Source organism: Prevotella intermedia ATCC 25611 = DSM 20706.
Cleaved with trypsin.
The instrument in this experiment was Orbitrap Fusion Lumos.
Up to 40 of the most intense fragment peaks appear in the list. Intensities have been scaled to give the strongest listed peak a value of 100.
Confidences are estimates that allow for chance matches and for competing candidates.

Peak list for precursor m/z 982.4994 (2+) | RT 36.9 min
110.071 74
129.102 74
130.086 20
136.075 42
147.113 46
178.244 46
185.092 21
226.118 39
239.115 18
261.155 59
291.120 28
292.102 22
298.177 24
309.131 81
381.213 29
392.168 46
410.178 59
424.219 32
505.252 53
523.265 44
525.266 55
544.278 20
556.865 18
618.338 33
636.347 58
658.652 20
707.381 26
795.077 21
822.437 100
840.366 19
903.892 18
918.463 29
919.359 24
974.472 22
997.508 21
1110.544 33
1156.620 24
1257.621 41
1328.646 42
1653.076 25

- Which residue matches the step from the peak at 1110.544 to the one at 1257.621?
  Peak-to-peak difference 147.077; matches phenylalanine (F), residue mass 147.068.

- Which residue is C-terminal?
  K (lysine).

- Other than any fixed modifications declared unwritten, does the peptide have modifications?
  No, nothing to report.

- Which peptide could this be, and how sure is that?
  NGHTLLAFNSSPSLTYNK, 0.99

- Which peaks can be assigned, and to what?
    110.071 imm. H
  129.102 y_1-H2O
  130.086 y_1-NH3
  136.075 imm. Y
  147.113 y_1
  185.092 internal-SP
  239.115 internal-HT
  261.155 y_2
  291.120 b_3-H2O
  292.102 b_3-NH3
  298.177 internal-PSL
  309.131 b_3
  392.168 b_4-H2O
  410.178 b_4
  424.219 y_3
  505.252 b_5-H2O
  523.265 b_5
  525.266 y_4
  618.338 b_6-H2O
  636.347 b_6
  707.381 b_7
  822.437 y_7
  1110.544 y_10
  1257.621 y_11
  1328.646 y_12

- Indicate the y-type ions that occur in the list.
  y1, y2, y3, y4, y7, y10, y11 and y12.

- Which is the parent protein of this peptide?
  Collagen-binding protein (CTM59_07525, A0A2M8TJ92), residues 521 to 538 (shared; other genes: 10).

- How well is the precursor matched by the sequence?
  Compared with the calculated m/z (982.4972), the error amounts to +2.2 ppm.

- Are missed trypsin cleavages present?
  None.